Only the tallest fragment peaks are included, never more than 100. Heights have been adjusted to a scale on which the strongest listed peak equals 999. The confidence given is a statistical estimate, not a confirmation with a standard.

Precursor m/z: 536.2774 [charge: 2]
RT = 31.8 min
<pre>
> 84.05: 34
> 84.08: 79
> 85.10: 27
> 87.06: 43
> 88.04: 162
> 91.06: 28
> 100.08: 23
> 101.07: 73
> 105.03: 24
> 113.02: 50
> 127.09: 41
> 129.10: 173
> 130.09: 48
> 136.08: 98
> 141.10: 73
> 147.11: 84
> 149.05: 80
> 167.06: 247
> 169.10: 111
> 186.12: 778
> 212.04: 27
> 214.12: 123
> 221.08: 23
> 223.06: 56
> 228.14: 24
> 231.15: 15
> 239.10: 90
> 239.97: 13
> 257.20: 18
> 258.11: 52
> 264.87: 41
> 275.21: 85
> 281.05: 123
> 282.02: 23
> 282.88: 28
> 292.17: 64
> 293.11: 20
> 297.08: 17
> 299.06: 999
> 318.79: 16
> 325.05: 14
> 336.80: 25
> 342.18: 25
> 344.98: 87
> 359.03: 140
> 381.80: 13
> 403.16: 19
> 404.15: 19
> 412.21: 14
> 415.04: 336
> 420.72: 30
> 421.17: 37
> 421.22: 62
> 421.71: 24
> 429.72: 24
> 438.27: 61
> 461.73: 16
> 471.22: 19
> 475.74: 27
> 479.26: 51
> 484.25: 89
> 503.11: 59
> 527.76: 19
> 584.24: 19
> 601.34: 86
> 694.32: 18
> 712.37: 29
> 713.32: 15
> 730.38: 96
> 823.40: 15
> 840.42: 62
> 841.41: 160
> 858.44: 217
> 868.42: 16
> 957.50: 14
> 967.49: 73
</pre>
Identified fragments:
186.12: a(2)
858.44: y(6)
129.10: y(1)-H2O
841.41: y(6)-NH3
214.12: b(2)
136.08: Y immonium
730.38: y(5)
601.34: y(4)
275.21: y(2)
147.11: y(1)
84.08: K-NH3 immonium
101.07: Q immonium
840.42: y(6)-H2O
438.27: y(3)
479.26: y(7) 2+
130.09: y(1)-NH3
87.06: a(1)
421.17: QEY internal
84.05: E-H2O immonium
420.72: y(6)-H2O 2+
712.37: y(5)-H2O
342.18: b(3)
429.72: y(6) 2+
527.76: p-NH3 2+
584.24: QEYY internal
471.22: b(4)
403.16: QEY-H2O internal
257.20: y(2)-H2O
957.50: y(7)
Best hit: NVQEYYKK
Confidence: secure, 99%
Modified residues: none | Molecular formula: C49H74N12O15 | Mass error: +0.5 ppm | Matched intensity: 42% | Bonds covered: 7 of 7 | Measured neutral mass: 1070.540 Da

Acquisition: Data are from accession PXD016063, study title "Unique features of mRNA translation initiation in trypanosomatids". Species in the dataset: Leishmania tarentolae and Trypanosoma cruzi strain CL Brener. The proteins were cleaved with trypsin. Spectrometer: Q Exactive.